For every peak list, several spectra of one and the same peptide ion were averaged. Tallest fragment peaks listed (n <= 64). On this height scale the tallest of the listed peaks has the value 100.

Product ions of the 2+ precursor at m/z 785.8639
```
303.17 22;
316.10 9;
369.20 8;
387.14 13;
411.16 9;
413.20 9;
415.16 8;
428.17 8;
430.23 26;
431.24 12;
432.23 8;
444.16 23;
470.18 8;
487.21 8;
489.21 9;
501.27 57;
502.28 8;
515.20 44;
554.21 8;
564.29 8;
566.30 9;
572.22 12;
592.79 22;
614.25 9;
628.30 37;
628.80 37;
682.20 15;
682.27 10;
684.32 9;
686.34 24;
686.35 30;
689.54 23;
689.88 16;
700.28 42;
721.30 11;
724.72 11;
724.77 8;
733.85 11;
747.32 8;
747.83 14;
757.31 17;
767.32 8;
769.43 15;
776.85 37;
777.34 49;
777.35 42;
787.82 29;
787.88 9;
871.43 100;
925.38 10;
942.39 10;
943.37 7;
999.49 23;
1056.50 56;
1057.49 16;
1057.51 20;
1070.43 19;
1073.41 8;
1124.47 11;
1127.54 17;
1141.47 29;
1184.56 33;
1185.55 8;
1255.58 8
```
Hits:
#1 DAEAGAGQGQGQAPTGR, probability 99%
PTMs: none | Elemental formula: C61H99N23O26 | Monoisotopic mass: 1569.7132 Da | Share of listed intensity explained: 73% | Cleavages seen: 11 of 16
Ion assignments:
y4	430.23
y5	501.27
y7	686.35
y9	871.43
y10	999.49
y11	1056.50
y12	1127.54
y12++	564.29
y13	1184.56
y13++	592.79
y14	1255.58
y14++	628.30
b4	387.14
b5	444.16
b6	515.20
b7	572.22
b8	700.28
b9	757.31
b11	942.39
b12	1070.43
b13	1141.47
y4-NH3	413.20
y15-NH3++	684.32
b7-H2O	554.21
b8-H2O	682.27
b13-NH3	1124.47
a6	487.21
precursor-H2O++	776.85
precursor-NH3++	777.35
y4 isotope	431.24
y5 isotope	502.28
y14++ isotope	628.80
precursor-H2O++ isotope	777.34
y11 isotope	1057.49
y11 isotope	1057.51
y13 isotope	1185.55

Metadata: The biological source of the sample is Zea mays. Note that fragmentation was by CID.